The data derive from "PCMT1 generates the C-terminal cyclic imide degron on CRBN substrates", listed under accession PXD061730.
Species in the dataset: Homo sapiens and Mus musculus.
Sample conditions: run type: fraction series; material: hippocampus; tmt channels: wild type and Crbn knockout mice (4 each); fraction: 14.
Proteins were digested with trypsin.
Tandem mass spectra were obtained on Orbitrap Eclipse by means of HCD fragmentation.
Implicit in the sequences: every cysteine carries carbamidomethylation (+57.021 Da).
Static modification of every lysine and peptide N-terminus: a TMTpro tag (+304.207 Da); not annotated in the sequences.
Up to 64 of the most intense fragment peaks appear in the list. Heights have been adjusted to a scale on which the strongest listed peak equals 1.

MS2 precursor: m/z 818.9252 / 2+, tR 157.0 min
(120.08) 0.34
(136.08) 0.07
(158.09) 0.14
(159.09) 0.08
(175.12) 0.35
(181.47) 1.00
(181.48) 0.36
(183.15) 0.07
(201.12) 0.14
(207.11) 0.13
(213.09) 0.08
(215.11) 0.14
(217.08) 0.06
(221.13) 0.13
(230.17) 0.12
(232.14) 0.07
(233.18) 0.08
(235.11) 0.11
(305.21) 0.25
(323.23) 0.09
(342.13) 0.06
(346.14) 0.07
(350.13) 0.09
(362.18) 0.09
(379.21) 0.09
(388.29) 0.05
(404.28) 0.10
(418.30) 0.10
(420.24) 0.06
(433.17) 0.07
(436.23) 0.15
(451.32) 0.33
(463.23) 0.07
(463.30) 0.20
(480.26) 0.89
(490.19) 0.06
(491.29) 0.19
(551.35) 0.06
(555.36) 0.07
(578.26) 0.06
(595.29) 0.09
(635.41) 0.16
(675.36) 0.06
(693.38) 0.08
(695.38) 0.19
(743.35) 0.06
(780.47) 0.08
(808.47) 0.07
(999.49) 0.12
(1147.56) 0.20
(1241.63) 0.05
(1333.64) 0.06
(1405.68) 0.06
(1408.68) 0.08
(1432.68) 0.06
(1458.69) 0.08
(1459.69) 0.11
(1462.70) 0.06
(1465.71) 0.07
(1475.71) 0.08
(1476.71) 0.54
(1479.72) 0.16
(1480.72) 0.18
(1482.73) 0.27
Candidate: WFGISFDTFGR
Estimated confidence: very strong
Modified residues: only the fixed ones; Monoisotopic mass: 1635.8370 Da; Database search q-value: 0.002; Protein match: Methionine--tRNA ligase, cytoplasmic (Mars1, Q68FL6); Protein positions: 348-358; Measured neutral mass: 1635.836 Da; Residues whose order the peaks leave open: S5-F6
Fragment ions:
120.08: Imm-F
158.09: y1-NH3+
159.09: Imm-W
175.12: y1+
215.11: y2-NH3+
232.14: y2+
305.21: whole tag
350.13: internal SFD
362.18: y3-NH3+
379.21: y3+
463.23: y4-NH3+
463.30: a1+
480.26: y4+
491.29: b1+
578.26: y5-NH3+
595.29: y5+
695.38: b3+
808.47: b4+
999.49: y9+